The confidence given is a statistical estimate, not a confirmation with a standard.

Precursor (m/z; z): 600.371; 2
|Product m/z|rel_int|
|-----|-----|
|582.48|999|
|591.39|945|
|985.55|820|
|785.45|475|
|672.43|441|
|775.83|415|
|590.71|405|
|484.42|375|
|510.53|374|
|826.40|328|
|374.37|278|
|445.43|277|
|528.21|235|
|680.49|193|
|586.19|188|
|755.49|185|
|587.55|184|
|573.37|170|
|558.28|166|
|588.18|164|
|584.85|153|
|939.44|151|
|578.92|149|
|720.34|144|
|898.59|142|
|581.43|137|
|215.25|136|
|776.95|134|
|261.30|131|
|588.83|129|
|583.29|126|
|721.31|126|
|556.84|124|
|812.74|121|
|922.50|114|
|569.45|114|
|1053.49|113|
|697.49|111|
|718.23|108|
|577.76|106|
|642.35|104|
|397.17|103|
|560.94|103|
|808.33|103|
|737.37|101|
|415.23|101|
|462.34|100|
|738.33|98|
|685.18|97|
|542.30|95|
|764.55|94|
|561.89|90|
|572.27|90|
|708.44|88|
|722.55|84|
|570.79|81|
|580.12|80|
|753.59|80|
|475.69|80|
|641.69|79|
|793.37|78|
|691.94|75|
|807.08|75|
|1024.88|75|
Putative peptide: ITSLINLALNK
Chance of being right: 0.99
Modifications: none | Cleavages seen: 9 of 10 | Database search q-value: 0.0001
Assignments:
m/z 215.25: b2
m/z 261.30: y2
m/z 374.37: y3
m/z 397.17: b4-H2O
m/z 415.23: b4
m/z 445.43: y4
m/z 484.42: y9-H2O(2+)
m/z 528.21: b5
m/z 558.28: y5
m/z 591.39: p-H2O(2+)
m/z 642.35: b6
m/z 672.43: y6
m/z 737.37: b7-H2O
m/z 755.49: b7
m/z 785.45: y7
m/z 826.40: b8
m/z 898.59: y8
m/z 922.50: b9-NH3
m/z 939.44: b9
m/z 985.55: y9
m/z 1053.49: b10

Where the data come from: The study covers Bathymodiolus thermophilus and Bathymodiolus azoricus. Conditions of this sample: material: gill tissue. Proteins were subjected to digestion with trypsin. Fragment tolerance: 0.5 m/z.